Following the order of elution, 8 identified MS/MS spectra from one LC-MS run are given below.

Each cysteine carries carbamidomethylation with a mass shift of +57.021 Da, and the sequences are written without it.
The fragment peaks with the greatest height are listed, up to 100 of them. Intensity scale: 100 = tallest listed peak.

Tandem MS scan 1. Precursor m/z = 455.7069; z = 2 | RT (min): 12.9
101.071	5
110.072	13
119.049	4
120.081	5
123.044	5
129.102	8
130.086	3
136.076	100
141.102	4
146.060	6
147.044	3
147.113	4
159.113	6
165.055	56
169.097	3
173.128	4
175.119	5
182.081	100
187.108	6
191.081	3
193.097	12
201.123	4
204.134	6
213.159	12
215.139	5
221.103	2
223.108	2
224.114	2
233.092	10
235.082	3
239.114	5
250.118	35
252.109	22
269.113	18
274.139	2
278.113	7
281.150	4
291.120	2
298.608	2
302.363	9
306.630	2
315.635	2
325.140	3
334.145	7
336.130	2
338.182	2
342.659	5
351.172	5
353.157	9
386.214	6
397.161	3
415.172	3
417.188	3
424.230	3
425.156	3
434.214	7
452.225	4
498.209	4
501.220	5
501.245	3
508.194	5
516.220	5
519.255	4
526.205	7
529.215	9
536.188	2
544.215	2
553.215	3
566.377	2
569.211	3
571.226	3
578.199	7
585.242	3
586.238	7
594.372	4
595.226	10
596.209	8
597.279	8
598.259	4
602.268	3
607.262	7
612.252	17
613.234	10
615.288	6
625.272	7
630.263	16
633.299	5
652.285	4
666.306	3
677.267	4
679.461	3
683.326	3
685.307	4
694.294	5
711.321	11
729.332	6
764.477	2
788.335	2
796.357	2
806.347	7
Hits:
  NYNHTVY, probability 99%
Molecular formula: C41H55N11O13; Share of listed intensity explained: 52%; Measured neutral mass: 909.399 Da; Termini: one end was not made by the enzyme
Assigned peaks: 110.072 -> imm(H), 136.076 -> imm(Y), 173.128 -> internal TV-28, 182.081 -> y1, 201.123 -> internal TV, 221.103 -> internal HT-18, 224.114 -> internal NH-28, 239.114 -> internal HT, 250.118 -> a2, 252.109 -> internal NH, 278.113 -> b2, 281.150 -> y2, 306.630 -> b5-18^2, 315.635 -> b5^2, 338.182 -> internal HTV, 353.157 -> internal NHT, 415.172 -> internal YNH, 452.225 -> internal NHTV, 501.220 -> a4, 501.245 -> y4-18, 516.220 -> internal YNHT, 519.255 -> y4, 529.215 -> b4, 602.268 -> a5, 612.252 -> b5-18, 613.234 -> b5-17, 615.288 -> y5-18, 630.263 -> b5, 633.299 -> y5, 711.321 -> b6-18, 729.332 -> b6, 796.357 -> y6

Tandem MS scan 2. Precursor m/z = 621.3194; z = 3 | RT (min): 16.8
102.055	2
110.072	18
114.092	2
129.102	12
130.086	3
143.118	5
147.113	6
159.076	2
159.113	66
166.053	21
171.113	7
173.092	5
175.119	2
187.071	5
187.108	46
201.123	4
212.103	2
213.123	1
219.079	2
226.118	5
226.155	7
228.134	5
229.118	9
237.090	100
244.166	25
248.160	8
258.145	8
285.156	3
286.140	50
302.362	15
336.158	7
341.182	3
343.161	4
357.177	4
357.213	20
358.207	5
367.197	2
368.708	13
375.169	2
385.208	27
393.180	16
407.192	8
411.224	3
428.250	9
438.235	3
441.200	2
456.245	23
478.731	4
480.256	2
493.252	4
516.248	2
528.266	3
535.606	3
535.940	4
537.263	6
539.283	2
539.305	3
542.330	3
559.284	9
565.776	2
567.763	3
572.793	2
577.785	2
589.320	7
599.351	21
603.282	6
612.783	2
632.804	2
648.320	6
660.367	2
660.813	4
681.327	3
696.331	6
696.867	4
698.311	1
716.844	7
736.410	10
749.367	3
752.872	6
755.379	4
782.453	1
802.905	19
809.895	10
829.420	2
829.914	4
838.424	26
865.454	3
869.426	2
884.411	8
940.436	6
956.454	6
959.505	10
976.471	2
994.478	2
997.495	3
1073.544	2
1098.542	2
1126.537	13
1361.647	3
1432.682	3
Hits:
  SVAPDREEIEHGALNPK, probability 99%
Molecular formula: C79H128N24O28; Share of listed intensity explained: 43%; Measured neutral mass: 1860.936 Da; Termini: one end was not made by the enzyme
Assigned peaks: 102.055 -> imm(E), 110.072 -> imm(H), 129.102 -> y1-18, 130.086 -> y1-17, 147.113 -> y1, 159.113 -> a2, 187.108 -> b2, 226.155 -> y2-18, 244.166 -> y2, 258.145 -> b3, 341.182 -> y3-17, 358.207 -> y3, 368.708 -> y7^2, 535.606 -> y14^3, 535.940 -> y14^3 isotope, 542.330 -> y5, 559.284 -> y15^3, 599.351 -> y6, 660.813 -> b12^2, 696.331 -> b13^2, 696.867 -> y12^2, 736.410 -> y7, 752.872 -> b14^2, 802.905 -> y14^2, 809.895 -> b15^2, 829.420 -> y15-18^2, 829.914 -> y15-17^2, 838.424 -> y15^2, 865.454 -> y8, 884.411 -> b8, 997.495 -> b9, 1098.542 -> a10, 1126.537 -> b10

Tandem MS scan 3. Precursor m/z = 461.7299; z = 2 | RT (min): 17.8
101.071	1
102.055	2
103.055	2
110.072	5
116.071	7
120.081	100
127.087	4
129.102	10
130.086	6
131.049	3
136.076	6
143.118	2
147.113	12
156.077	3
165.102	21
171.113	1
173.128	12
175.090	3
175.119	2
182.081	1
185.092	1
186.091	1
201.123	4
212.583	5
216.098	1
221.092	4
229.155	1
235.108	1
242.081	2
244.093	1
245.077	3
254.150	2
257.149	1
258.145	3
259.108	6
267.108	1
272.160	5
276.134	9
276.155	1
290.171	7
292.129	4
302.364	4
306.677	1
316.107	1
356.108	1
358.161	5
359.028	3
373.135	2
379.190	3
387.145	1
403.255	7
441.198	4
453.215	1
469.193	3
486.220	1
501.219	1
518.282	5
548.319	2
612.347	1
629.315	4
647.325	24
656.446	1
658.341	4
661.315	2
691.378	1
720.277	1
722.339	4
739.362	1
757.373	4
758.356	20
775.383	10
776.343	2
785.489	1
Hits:
  FQEDLE(me)K, probability 90%
Molecular formula: C41H63N9O15; Share of listed intensity explained: 64%; Measured neutral mass: 921.445 Da
Assigned peaks: 101.071 -> imm(Q), 102.055 -> imm(E), 120.081 -> imm(F), 129.102 -> y1-18, 130.086 -> y1-17, 147.113 -> y1, 229.155 -> internal LE(me)-28, 245.077 -> internal ED, 257.149 -> internal LE(me), 259.108 -> b2-17, 272.160 -> y2-18, 276.134 -> b2, 290.171 -> y2, 358.161 -> internal EDL, 373.135 -> internal QED, 379.190 -> y6-18^2, 403.255 -> y3, 453.215 -> precursor-17^2, 486.220 -> internal QEDL, 501.219 -> internal EDLE(me), 518.282 -> y4, 629.315 -> y5-18, 647.325 -> y5, 757.373 -> y6-18, 758.356 -> y6-17, 775.383 -> y6, 776.343 -> b6

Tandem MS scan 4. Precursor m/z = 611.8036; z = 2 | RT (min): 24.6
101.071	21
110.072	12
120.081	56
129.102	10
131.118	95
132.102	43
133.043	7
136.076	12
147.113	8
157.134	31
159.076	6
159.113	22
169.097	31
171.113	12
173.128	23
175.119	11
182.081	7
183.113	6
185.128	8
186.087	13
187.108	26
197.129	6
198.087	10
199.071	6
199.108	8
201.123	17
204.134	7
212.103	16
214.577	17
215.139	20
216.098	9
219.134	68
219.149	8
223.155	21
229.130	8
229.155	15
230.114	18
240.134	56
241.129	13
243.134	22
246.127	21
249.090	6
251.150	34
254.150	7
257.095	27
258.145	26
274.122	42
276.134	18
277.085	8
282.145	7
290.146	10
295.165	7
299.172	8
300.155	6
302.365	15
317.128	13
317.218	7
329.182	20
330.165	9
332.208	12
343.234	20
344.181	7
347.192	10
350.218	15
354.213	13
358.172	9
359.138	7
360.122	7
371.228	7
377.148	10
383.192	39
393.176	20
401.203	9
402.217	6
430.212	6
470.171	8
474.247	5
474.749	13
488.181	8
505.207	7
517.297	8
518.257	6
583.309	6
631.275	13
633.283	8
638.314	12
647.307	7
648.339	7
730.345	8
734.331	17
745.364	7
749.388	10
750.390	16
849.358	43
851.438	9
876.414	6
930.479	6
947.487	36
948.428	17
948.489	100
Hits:
  VSAIEM(ox)TQQSL, probability 99%
Molecular formula: C50H87N13O20S; Share of listed intensity explained: 28%; Measured neutral mass: 1221.593 Da; Termini: one end was not made by the enzyme
Assigned peaks: 101.071 -> imm(Q), 132.102 -> y1, 159.113 -> a2, 169.097 -> b2-18, 187.108 -> b2, 201.123 -> y2-18, 219.134 -> y2, 240.134 -> b3-18, 258.145 -> b3, 329.182 -> y3-18, 330.165 -> y3-17, 343.234 -> a4, 347.192 -> y3, 358.172 -> internal TQQ, 359.138 -> internal M(ox)TQ-18, 371.228 -> b4, 377.148 -> internal M(ox)TQ, 401.203 -> internal SAIE, 505.207 -> internal M(ox)TQQ, 583.309 -> b6-64, 647.307 -> b6, 730.345 -> b7-18, 876.414 -> b8, 948.428 -> y8-17

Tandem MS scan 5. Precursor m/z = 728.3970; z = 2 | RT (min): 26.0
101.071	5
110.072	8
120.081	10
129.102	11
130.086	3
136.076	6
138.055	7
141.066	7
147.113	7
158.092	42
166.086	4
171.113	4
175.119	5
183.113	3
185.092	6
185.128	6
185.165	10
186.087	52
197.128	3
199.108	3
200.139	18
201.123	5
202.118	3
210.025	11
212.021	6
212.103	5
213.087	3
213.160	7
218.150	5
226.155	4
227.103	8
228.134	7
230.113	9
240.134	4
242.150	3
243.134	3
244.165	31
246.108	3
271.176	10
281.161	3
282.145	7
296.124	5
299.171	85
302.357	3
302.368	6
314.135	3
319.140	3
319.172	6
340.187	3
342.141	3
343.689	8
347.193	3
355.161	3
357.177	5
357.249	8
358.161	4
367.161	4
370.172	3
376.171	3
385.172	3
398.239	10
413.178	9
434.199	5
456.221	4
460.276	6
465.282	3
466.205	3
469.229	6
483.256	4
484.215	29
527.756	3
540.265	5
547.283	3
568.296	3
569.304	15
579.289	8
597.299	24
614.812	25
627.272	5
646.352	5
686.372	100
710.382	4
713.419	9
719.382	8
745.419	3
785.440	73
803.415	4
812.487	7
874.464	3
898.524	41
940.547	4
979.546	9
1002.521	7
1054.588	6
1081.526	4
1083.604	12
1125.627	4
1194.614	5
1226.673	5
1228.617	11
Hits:
  QTTANQVNLELPK, probability 90%
Molecular formula: C62H106N18O22; Share of listed intensity explained: 15%; Measured neutral mass: 1454.779 Da; Termini: one end was not made by the enzyme
Assigned peaks: 101.071 -> a1, 129.102 -> y1-18, 130.086 -> y1-17, 147.113 -> y1, 202.118 -> a2, 212.103 -> b2-18, 213.087 -> b2-17, 226.155 -> y2-18, 230.113 -> b2, 244.165 -> y2, 314.135 -> b3-17, 357.249 -> y3, 385.172 -> b4-17, 627.272 -> b6-17, 713.419 -> y6, 719.382 -> precursor-18^2, 812.487 -> y7, 940.547 -> y8, 1054.588 -> y9, 1081.526 -> b10-18, 1125.627 -> y10, 1194.614 -> b11-18, 1226.673 -> y11

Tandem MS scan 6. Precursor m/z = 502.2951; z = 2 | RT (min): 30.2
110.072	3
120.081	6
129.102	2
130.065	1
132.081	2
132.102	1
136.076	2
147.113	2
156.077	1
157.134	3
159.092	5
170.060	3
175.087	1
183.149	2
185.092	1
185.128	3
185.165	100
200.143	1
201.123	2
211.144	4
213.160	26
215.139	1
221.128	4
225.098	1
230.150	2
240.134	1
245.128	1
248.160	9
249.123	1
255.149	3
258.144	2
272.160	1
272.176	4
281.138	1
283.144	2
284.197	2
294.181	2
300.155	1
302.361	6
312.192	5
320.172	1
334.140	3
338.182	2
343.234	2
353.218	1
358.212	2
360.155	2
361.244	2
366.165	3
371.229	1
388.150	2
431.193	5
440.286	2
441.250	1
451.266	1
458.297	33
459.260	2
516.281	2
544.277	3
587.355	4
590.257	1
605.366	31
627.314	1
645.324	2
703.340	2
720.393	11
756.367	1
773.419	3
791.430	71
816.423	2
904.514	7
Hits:
  VIADFPLTK, probability 99%
Molecular formula: C48H78N10O13; Share of listed intensity explained: 82%; Measured neutral mass: 1002.576 Da; Termini: one end was not made by the enzyme
Assigned peaks: 120.081 -> imm(F), 129.102 -> y1-18, 147.113 -> y1, 157.134 -> internal IA-28, 183.149 -> internal PL-28, 185.128 -> internal IA, 185.165 -> a2, 211.144 -> internal PL, 213.160 -> b2, 215.139 -> internal LT, 230.150 -> y2-18, 245.128 -> internal FP, 248.160 -> y2, 284.197 -> b3, 294.181 -> y5-18^2, 300.155 -> internal IAD, 312.192 -> internal PLT, 334.140 -> internal ADF, 343.234 -> y3-18, 358.212 -> internal FPL, 360.155 -> internal DFP, 361.244 -> y3, 431.193 -> internal ADFP, 440.286 -> y4-18, 458.297 -> y4, 459.260 -> internal FPLT, 587.355 -> y5-18, 605.366 -> y5, 720.393 -> y6, 773.419 -> y7-18, 791.430 -> y7, 904.514 -> y8

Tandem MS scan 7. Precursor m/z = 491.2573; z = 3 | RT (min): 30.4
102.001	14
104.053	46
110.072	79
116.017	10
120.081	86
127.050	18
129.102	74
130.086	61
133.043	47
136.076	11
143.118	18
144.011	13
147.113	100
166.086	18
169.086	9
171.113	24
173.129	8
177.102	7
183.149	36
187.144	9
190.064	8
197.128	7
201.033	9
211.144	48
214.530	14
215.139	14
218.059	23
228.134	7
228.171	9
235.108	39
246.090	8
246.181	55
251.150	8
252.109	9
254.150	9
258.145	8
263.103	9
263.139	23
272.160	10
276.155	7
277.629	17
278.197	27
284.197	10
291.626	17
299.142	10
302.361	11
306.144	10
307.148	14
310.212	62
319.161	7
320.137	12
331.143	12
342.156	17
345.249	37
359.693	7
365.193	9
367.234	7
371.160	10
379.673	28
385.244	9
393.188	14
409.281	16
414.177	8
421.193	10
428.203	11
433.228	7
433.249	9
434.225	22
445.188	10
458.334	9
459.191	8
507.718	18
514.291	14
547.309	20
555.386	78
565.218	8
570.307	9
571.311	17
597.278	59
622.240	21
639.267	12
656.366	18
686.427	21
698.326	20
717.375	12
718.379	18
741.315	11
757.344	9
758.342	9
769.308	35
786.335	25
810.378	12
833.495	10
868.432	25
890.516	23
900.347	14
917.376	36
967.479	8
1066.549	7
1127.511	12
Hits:
  CGINHGFMPIVVK, probability 99%
Molecular formula: C66H106N18O16S2; Share of listed intensity explained: 66%; Measured neutral mass: 1470.750 Da; Termini: one end was not made by the enzyme
Assigned peaks: 104.053 -> imm(M), 110.072 -> imm(H), 120.081 -> imm(F), 129.102 -> y1-18, 130.086 -> y1-17, 133.043 -> a1, 143.118 -> internal GI-28, 147.113 -> y1, 171.113 -> internal GI, 173.129 -> y3^2, 183.149 -> internal PI-28, 190.064 -> a2, 211.144 -> internal PI, 218.059 -> b2, 228.134 -> internal IN, 228.171 -> y2-18, 246.181 -> y2, 252.109 -> internal NH, 278.197 -> y5^2, 291.626 -> b5^2, 310.212 -> internal PIV, 320.137 -> b6^2, 331.143 -> b3, 342.156 -> internal HGF, 345.249 -> y3, 365.193 -> internal INH, 409.281 -> internal PIVV, 445.188 -> b4, 458.334 -> y4, 459.191 -> b8^2, 507.718 -> b9^2, 514.291 -> y9^2, 555.386 -> y5, 565.218 -> b5-17, 571.311 -> y10^2, 622.240 -> b6-17, 639.267 -> b6, 656.366 -> y12^2, 686.427 -> y6, 758.342 -> a7, 769.308 -> b7-17, 786.335 -> b7, 833.495 -> y7, 890.516 -> y8, 900.347 -> b8-17, 917.376 -> b8, 1127.511 -> b10

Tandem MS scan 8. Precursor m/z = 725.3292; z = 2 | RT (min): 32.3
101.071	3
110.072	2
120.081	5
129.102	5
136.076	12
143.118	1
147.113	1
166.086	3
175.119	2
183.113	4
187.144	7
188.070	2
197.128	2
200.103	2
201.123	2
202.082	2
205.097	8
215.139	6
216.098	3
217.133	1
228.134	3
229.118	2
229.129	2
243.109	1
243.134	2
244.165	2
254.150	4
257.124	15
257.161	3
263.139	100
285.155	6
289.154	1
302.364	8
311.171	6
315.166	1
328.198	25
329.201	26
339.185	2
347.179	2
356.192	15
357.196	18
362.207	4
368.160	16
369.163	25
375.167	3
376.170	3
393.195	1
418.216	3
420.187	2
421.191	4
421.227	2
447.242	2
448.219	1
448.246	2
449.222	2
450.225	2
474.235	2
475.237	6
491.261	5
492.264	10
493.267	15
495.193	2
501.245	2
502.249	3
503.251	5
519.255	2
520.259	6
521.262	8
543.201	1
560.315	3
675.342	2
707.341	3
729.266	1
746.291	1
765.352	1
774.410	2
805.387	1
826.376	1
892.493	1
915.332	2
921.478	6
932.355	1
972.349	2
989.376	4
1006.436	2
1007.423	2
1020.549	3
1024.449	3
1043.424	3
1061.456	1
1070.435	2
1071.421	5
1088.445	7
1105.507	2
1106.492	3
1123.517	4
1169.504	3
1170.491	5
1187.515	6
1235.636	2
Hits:
  QFM(ox)HGEADGVVPF, probability 98%
Molecular formula: C65H92N16O20S; Share of listed intensity explained: 31%; Measured neutral mass: 1448.644 Da; Termini: one end was not made by the enzyme
Assigned peaks: 101.071 -> a1, 110.072 -> imm(H), 120.081 -> imm(F), 166.086 -> y1, 263.139 -> y2, 362.207 -> y3, 495.193 -> b9^2, 543.201 -> b4-17, 729.266 -> b6-17, 746.291 -> b6, 915.332 -> b8-17, 932.355 -> b8, 972.349 -> b9-17, 989.376 -> b9, 1024.449 -> b10-64, 1070.435 -> b10-18, 1071.421 -> b10-17, 1088.445 -> b10, 1123.517 -> b11-64, 1169.504 -> b11-18, 1170.491 -> b11-17, 1187.515 -> b11

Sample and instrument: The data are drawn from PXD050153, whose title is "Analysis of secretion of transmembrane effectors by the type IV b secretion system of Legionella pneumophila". Species: Legionella pneumophila. Protein digestion was performed with trypsin. Instrument and fragmentation method: Q Exactive, HCD.